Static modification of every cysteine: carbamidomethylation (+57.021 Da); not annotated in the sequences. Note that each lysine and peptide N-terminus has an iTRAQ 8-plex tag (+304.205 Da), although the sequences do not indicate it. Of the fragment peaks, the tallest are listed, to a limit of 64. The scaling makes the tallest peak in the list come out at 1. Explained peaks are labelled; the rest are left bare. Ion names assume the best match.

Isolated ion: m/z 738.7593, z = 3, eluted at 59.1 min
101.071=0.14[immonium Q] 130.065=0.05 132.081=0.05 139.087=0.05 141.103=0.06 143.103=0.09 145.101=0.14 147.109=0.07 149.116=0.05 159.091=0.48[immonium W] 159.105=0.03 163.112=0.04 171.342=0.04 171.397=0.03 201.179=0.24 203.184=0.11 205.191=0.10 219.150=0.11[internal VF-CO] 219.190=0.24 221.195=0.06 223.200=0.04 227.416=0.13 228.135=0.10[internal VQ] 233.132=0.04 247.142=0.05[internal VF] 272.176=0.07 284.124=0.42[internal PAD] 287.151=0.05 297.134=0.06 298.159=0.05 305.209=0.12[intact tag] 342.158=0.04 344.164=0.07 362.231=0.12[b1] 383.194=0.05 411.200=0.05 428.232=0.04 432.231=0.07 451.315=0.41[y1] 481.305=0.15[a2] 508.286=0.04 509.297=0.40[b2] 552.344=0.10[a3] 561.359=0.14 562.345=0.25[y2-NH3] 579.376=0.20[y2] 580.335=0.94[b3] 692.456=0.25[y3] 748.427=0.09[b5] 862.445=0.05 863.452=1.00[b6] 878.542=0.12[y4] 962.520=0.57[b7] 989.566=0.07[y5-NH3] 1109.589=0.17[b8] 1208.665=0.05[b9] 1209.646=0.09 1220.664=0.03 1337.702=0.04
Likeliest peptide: GFAPADVFVQWLQK
Chance of being right: 0.90
Competing matches: none
PTMs: only the fixed ones; Elemental formula: C92[13C]14H160N24[15N]2O25; Monoisotopic mass: 2213.2458 Da; Mass error: +4.6 ppm; Intensity explained: 71%; Bonds covered: 12 of 13; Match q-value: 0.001; Order not fixed by the main ion series: P4-A5

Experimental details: This one is from Capra hircus. Conditions of this sample: strain: Anhui white goat; material: ovary; itraq mix: prepubertal and pubertal ovaries. Enzyme: trypsin. MS/MS acquired on Q Exactive HF.